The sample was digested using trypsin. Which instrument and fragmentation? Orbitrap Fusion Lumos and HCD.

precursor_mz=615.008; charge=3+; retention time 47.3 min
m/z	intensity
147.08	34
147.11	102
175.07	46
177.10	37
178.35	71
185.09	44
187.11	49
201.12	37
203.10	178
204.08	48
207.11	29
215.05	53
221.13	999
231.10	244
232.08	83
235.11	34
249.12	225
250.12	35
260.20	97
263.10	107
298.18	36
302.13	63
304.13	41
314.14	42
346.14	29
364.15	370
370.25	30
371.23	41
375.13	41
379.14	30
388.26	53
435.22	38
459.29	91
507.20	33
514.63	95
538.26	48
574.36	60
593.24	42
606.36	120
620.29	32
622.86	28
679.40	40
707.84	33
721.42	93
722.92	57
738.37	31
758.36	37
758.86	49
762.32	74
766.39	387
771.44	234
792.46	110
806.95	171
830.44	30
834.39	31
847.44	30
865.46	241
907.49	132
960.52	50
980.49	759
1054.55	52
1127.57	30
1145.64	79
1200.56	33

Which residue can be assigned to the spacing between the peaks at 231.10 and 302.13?
They sit 71.03 apart, and that matches alanine (A) (residue mass 71.04).

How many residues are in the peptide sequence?
Peptide length = 17 residues.

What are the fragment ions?
231.10 b2; 771.44 y14++; 203.10 a2; 147.11 y1; 260.20 y2; 514.63 y14+++; 1145.64 y10; 302.13 b3; 722.92 y13++; 960.52 y8; 371.23 y3-H2O; 679.40 y12++; 298.18 int. PSL; 847.44 y7; 622.86 y11++

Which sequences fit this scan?
TEAPSLVGKLETEVEIK [99%]
Further peaks fit a co-eluting peptide: TFDVC[Carbamidomethyl]FAQLK, charge 2, m/z 614.81; its peaks: 249.12 b2; 364.15 b3; 388.26 y3; 459.29 y4; 606.36 y5; 766.39 y6; 865.46 y7; 980.49 y8